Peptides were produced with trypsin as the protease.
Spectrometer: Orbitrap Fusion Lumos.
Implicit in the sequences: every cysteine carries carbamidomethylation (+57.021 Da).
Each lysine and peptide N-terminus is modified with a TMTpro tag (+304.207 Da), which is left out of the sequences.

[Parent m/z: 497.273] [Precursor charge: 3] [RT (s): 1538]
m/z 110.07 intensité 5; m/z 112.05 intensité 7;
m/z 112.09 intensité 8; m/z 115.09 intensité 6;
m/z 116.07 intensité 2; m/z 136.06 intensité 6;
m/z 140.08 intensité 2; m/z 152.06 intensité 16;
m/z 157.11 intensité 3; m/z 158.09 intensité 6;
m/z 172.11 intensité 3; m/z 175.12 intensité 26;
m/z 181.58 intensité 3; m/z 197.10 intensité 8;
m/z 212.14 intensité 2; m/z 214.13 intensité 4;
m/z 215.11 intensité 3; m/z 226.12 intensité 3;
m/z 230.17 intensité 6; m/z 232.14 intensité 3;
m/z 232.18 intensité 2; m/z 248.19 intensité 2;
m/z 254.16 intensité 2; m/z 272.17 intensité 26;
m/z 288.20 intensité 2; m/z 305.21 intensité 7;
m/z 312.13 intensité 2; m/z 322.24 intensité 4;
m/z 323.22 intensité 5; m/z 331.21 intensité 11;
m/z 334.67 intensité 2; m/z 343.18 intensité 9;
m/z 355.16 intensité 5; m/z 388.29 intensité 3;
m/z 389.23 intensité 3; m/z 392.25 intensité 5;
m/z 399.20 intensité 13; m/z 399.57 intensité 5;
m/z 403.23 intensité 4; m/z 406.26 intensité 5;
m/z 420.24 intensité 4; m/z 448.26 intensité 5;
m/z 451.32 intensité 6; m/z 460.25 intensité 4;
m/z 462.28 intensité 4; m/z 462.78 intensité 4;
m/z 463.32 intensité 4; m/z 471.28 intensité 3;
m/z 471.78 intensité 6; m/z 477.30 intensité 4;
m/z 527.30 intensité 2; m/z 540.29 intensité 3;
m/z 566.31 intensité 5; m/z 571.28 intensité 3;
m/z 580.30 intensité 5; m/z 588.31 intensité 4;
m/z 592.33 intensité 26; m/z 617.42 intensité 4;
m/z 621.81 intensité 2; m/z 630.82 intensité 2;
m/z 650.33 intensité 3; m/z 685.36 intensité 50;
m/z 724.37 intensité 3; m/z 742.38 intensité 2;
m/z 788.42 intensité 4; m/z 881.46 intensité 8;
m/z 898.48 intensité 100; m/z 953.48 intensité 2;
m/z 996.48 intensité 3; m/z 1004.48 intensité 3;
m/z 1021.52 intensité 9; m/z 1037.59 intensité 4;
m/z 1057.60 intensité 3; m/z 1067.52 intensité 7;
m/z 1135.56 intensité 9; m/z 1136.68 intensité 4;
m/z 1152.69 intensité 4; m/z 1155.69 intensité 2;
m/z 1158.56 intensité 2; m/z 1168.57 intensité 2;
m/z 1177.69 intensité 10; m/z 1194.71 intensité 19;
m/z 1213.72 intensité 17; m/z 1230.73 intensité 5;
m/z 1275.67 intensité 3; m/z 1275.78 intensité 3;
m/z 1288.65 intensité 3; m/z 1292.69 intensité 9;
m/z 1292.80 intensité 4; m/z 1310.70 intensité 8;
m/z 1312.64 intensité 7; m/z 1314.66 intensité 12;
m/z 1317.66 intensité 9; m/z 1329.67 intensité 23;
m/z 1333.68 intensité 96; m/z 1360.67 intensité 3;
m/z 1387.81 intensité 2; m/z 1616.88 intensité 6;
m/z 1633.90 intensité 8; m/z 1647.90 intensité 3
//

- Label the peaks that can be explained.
  898.48: y8; 685.36: y6; 592.33: b3; 175.12: y1; 331.21: y3; 343.18: y6^2; 112.09: imm R-NH3; 881.46: y8-NH3; 1067.52: y10-NH3; 305.21: whole tag; 158.09: y1-NH3; 406.26: b1; 580.30: b8^2; 355.16: internal PQE; 460.25: y4; 477.30: b2; 403.23: b5^2; 588.31: y5; 214.13: y2-H2O; 788.42: b5-NH3; 215.11: y2-NH3; 996.48: y9-NH3; 571.28: y5-NH3; 232.14: y2; 157.11: y1-H2O; 334.67: y6-NH3^2

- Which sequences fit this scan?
  TADGRPQEVGR
Estimated confidence: 99%
Competing matches: none in contention

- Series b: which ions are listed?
  b1, b2, b3, b5 and b8.

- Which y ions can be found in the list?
  y1, y2, y3, y4, y5, y6 and y8.

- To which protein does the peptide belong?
  Integrin alpha-5 (Itga5, P11688), residues 357 to 367.